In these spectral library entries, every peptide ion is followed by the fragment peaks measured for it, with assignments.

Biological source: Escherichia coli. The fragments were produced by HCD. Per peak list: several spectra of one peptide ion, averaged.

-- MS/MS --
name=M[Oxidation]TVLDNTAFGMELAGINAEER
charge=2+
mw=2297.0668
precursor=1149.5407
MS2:
#1 Mz = 120.081 height = 157 annotation = F immonium
#2 Mz = 129.103 height = 192
#3 Mz = 130.086 height = 159
#4 Mz = 136.076 height = 246
#5 Mz = 147.113 height = 233
#6 Mz = 171.113 height = 116
#7 Mz = 175.119 height = 350 annotation = y1
#8 Mz = 183.113 height = 120
#9 Mz = 185.093 height = 165 annotation = b2-CH4SO
#10 Mz = 187.108 height = 439
#11 Mz = 200.103 height = 153
#12 Mz = 201.123 height = 125
#13 Mz = 202.083 height = 255
#14 Mz = 212.103 height = 173
#15 Mz = 213.087 height = 520
#16 Mz = 214.119 height = 157
#17 Mz = 215.102 height = 244
#18 Mz = 228.135 height = 136
#19 Mz = 246.181 height = 294
#20 Mz = 249.091 height = 482 annotation = b2
#21 Mz = 299.172 height = 250 annotation = internal-INA
#22 Mz = 304.162 height = 160 annotation = y2
#23 Mz = 316.114 height = 185
#24 Mz = 327.134 height = 156
#25 Mz = 329.146 height = 331
#26 Mz = 342.131 height = 802
#27 Mz = 342.177 height = 139
#28 Mz = 348.158 height = 325 annotation = b3
#29 Mz = 365.146 height = 259
#30 Mz = 395.155 height = 174
#31 Mz = 412.258 height = 116
#32 Mz = 413.167 height = 999
#33 Mz = 418.230 height = 276
#34 Mz = 456.172 height = 234
#35 Mz = 484.247 height = 153
#36 Mz = 510.184 height = 134
#37 Mz = 512.230 height = 212
#38 Mz = 519.277 height = 494
#39 Mz = 527.205 height = 202
#40 Mz = 528.198 height = 201
#41 Mz = 583.266 height = 194
#42 Mz = 584.277 height = 121
#43 Mz = 618.285 height = 151 annotation = y5
#44 Mz = 627.274 height = 127
#45 Mz = 632.361 height = 364
#46 Mz = 741.305 height = 259
#47 Mz = 788.398 height = 168 annotation = y7
#48 Mz = 845.475 height = 280
#49 Mz = 846.475 height = 297
#50 Mz = 859.440 height = 178 annotation = y8
#51 Mz = 956.513 height = 141
#52 Mz = 972.510 height = 180 annotation = y9
#53 Mz = 973.534 height = 174
#54 Mz = 1101.560 height = 133 annotation = y10
#55 Mz = 1144.636 height = 169
#56 Mz = 1271.700 height = 316
#57 Mz = 1272.702 height = 394
#58 Mz = 1289.619 height = 422 annotation = y12
#59 Mz = 1385.791 height = 158
#60 Mz = 1436.687 height = 310 annotation = y13
#61 Mz = 1456.843 height = 165
#62 Mz = 1507.716 height = 229 annotation = y14
#63 Mz = 1722.836 height = 116 annotation = y16
#64 Mz = 1837.854 height = 134 annotation = y17
Estimated probability: 99%

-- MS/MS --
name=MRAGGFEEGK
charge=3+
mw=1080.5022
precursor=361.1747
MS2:
#1 Mz = 84.045 height = 174 annotation = E-H2O immonium
#2 Mz = 84.081 height = 353 annotation = K-NH3 immonium
#3 Mz = 86.097 height = 272
#4 Mz = 87.056 height = 52
#5 Mz = 88.040 height = 72
#6 Mz = 102.055 height = 184 annotation = E immonium
#7 Mz = 104.053 height = 169 annotation = M immonium
#8 Mz = 110.072 height = 210
#9 Mz = 112.087 height = 54 annotation = R-NH3 immonium
#10 Mz = 115.087 height = 55
#11 Mz = 116.071 height = 40
#12 Mz = 120.081 height = 999 annotation = F immonium
#13 Mz = 129.102 height = 481 annotation = y1-H2O
#14 Mz = 130.086 height = 228 annotation = y1-NH3
#15 Mz = 132.081 height = 65
#16 Mz = 136.076 height = 64
#17 Mz = 147.113 height = 589 annotation = y1
#18 Mz = 155.081 height = 41
#19 Mz = 158.092 height = 164
#20 Mz = 159.092 height = 85
#21 Mz = 165.102 height = 59
#22 Mz = 170.060 height = 147
#23 Mz = 172.115 height = 40
#24 Mz = 173.092 height = 110
#25 Mz = 175.119 height = 475
#26 Mz = 177.102 height = 51
#27 Mz = 185.092 height = 73
#28 Mz = 186.124 height = 98 annotation = y2-H2O
#29 Mz = 187.108 height = 40 annotation = y2-NH3
#30 Mz = 187.144 height = 171
#31 Mz = 203.102 height = 72
#32 Mz = 204.134 height = 257 annotation = y2
#33 Mz = 215.139 height = 74
#34 Mz = 217.136 height = 67
#35 Mz = 231.109 height = 85
#36 Mz = 232.140 height = 383
#37 Mz = 241.082 height = 42
#38 Mz = 241.133 height = 52
#39 Mz = 246.128 height = 53
#40 Mz = 246.156 height = 129
#41 Mz = 249.097 height = 49
#42 Mz = 258.160 height = 51
#43 Mz = 271.122 height = 57 annotation = b2-NH3
#44 Mz = 283.140 height = 42
#45 Mz = 288.148 height = 40 annotation = b2
#46 Mz = 296.655 height = 109
#47 Mz = 301.186 height = 125
#48 Mz = 315.166 height = 141 annotation = y3-H2O
#49 Mz = 326.146 height = 113
#50 Mz = 333.175 height = 46 annotation = y3
#51 Mz = 343.172 height = 215
#52 Mz = 344.155 height = 74
#53 Mz = 352.684 height = 54
#54 Mz = 423.199 height = 45
#55 Mz = 436.240 height = 74
#56 Mz = 444.207 height = 170 annotation = y4-H2O
#57 Mz = 445.228 height = 67 annotation = a5
#58 Mz = 447.244 height = 68
#59 Mz = 462.217 height = 76 annotation = y4
#60 Mz = 473.228 height = 251 annotation = b5
#61 Mz = 535.308 height = 72
#62 Mz = 570.335 height = 130
#63 Mz = 592.301 height = 67 annotation = a6
#64 Mz = 620.296 height = 60 annotation = b6
Estimated probability: 99%